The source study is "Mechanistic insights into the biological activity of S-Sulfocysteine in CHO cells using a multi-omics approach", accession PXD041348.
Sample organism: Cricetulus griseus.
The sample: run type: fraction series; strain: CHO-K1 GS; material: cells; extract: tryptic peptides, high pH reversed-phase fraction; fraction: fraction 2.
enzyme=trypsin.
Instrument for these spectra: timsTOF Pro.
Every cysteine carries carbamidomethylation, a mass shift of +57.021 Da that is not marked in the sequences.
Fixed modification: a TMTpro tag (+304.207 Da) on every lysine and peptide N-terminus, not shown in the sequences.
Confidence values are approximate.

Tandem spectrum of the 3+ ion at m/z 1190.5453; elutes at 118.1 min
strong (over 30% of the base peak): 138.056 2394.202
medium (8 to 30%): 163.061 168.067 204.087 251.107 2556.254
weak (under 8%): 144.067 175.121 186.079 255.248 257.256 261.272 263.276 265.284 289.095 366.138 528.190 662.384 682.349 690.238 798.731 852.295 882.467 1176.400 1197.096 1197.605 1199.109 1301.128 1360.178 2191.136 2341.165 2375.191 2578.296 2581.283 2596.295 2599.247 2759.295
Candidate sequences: not identified
Precursor neutral mass: 3568.614 Da